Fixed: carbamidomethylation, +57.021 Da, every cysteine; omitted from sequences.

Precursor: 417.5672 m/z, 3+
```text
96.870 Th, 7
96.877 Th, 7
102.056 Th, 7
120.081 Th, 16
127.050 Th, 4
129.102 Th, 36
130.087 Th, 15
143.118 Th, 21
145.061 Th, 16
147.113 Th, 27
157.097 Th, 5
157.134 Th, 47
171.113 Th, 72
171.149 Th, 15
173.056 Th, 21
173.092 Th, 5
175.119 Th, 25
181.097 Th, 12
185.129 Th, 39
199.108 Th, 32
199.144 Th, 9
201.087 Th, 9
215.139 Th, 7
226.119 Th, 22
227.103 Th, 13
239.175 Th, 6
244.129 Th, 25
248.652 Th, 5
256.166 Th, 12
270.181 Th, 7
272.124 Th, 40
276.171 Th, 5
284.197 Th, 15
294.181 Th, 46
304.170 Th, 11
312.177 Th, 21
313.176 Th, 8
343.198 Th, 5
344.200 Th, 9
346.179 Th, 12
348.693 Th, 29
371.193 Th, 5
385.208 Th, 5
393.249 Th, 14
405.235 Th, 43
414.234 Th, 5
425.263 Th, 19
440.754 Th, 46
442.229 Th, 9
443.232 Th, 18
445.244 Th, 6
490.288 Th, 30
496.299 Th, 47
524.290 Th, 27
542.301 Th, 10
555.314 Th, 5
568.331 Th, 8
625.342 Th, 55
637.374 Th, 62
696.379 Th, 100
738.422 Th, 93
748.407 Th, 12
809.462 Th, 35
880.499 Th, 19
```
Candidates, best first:
1. N(deam)GVVALAEALHR | 0.99
Mods: deamidation on N1
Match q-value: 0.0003
What each peak is: 102.06 = imm(E), 129.10 = internal GV-CO, 143.12 = internal VA-CO, 145.06 = a2, 157.10 = internal GV, 157.13 = internal AL-CO, 171.11 = internal VA, 171.15 = internal VV-CO, 173.06 = b2, 173.09 = internal AE-CO, 175.12 = y1, 185.13 = internal AL, 199.14 = internal VV, 201.09 = internal AE, 244.13 = a3, 248.65 = y4++, 256.17 = internal GVV, 270.18 = internal VVA, 272.12 = b3, 284.20 = internal VAL, 304.17 = y5-H2O++, 312.18 = y2, 313.18 = y5++, 343.20 = a4, 348.69 = y6++, 371.19 = b4, 385.21 = internal ALAE, 405.24 = y7++, 414.23 = a5, 425.26 = y3, 440.75 = y8++, 442.23 = b5, 490.29 = y9++, 496.30 = y4, 555.31 = b6, 568.33 = y11++, 625.34 = y5, 696.38 = y6, 809.46 = y7, 880.50 = y8

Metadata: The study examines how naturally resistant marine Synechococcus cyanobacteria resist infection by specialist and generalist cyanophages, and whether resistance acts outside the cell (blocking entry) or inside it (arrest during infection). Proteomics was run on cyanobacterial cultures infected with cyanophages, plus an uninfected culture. Sample details: organism: Synechococcus; treatment: cyanophage infection. The protease here was trypsin. Mass spectrometer: Q Exactive. Fragmentation method: HCD.